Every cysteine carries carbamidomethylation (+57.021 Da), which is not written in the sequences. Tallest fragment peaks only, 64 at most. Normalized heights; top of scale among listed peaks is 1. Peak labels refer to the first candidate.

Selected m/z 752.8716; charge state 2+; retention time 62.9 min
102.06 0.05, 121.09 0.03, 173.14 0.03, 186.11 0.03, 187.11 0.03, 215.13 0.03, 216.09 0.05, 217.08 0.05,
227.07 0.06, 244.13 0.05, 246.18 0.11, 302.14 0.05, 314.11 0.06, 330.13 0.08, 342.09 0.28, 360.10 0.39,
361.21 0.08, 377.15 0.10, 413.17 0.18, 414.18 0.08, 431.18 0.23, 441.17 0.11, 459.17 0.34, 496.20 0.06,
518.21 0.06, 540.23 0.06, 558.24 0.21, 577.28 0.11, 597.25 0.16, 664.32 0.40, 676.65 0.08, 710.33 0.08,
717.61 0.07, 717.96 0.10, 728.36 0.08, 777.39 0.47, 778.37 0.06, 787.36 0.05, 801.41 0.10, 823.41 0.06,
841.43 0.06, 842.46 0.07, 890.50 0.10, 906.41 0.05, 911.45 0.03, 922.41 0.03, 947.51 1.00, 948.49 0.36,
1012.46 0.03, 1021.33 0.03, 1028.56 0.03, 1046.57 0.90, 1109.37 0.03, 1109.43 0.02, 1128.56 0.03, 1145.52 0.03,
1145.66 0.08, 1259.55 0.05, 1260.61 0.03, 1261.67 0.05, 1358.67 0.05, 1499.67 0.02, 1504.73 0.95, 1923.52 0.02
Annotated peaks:
y(2): 246.18
y(3): 361.21
y(5): 577.28
y(6): 664.32
y(7): 777.39
y(9): 947.51
y(10): 1046.57
y(11): 1145.66
b(3): 360.10
b(4): 459.17
b(5): 558.24
b(8): 841.43
b(12): 1259.55
y(10)-H2O: 1028.56
y(13)-NH3: 1358.67
b(2)-H2O: 227.07
b(3)-H2O: 342.09
b(5)-H2O: 540.23
b(6)-H2O: 597.25
b(7)-H2O: 710.33
b(8)-H2O: 823.41
a(2): 217.08
a(4): 431.18
parent: 1504.73
internal DDV: 330.13
Candidates: {"EDDVVGLLSTDDVK": 0.99}
Molecular formula: C63H105N15O27 | Cleavages seen: 8 of 13 | Observed mass: 1503.729 Da | Order not fixed by the main ion series: E1-D3, G6-L7, T10-D11, V13-K14

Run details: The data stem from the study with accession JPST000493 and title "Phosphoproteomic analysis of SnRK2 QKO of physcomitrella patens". Recorded for this sample: organism: Physcomitrella patens. The peptides result from digestion with trypsin. The spectra were recorded on TripleTOF 5600.